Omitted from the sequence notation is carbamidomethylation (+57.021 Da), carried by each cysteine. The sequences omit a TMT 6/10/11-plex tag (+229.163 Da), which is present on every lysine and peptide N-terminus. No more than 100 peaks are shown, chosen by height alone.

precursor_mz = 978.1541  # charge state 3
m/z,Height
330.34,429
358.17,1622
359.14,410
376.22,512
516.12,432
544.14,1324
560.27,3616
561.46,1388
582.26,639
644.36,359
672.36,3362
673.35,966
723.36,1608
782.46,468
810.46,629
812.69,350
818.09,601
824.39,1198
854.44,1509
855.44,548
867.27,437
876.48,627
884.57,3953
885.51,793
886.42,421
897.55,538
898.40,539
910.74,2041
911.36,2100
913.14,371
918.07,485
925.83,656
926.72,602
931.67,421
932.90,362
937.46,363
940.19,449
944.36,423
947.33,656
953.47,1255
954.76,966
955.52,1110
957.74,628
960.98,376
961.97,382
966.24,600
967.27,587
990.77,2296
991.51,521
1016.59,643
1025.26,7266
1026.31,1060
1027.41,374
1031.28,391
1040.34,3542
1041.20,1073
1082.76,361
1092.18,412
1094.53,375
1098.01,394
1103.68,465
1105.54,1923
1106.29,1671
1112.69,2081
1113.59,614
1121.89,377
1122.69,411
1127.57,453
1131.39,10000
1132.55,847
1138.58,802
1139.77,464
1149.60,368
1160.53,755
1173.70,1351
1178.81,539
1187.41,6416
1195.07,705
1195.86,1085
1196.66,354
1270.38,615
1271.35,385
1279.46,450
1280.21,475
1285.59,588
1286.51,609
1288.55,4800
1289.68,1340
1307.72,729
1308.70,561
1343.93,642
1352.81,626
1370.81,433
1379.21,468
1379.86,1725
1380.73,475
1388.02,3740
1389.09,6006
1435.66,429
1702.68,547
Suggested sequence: unidentified
Measured neutral mass: 2931.440 Da

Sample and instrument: Source species: Homo sapiens. Sample details: material: cell line lysate. The protease here was trypsin. Run on Orbitrap Fusion, fragmented with CID. Fragments were measured at unit resolution, so match them within 0.5 m/z.